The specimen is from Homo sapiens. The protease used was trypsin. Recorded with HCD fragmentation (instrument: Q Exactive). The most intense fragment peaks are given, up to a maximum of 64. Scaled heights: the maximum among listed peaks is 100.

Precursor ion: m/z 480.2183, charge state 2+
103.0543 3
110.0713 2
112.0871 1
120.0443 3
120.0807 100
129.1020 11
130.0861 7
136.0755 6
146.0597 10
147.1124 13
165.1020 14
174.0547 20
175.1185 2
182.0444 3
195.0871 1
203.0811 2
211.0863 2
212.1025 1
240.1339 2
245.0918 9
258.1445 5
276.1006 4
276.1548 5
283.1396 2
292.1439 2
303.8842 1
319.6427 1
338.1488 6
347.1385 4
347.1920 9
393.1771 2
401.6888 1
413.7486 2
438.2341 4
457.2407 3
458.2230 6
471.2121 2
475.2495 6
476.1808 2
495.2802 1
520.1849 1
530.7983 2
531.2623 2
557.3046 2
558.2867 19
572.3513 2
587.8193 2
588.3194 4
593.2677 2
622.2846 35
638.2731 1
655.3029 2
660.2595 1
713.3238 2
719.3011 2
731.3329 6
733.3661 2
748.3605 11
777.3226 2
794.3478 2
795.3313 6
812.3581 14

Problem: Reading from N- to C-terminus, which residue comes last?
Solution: Lysine, i.e. K.

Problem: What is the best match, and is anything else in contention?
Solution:
- FW(kyn)M(ox)QAEK (probable, 90%)

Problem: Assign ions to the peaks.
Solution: y1 147.1124, y2 276.1548, y3 347.1920, y4 475.2495, y5 622.2846, y6 812.3581, b2 338.1488, y1-H2O 129.1020, y1-NH3 130.0861, y2-H2O 258.1445, y4-H2O 457.2407, y4-NH3 458.2230, y5-CH4SO 558.2867, y6-CH4SO 748.3605, y6-H2O 794.3478, y6-NH3 795.3313, p-H2O^2 471.2121, int(M(ox)Q) 276.1006, int(M(ox)QA) 347.1385, int(M(ox)QAE) 476.1808, imm(F) 120.0807

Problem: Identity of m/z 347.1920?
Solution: At m/z 347.1920 the ion is y3, which denotes the last 3 residues (AEK), charge 1+.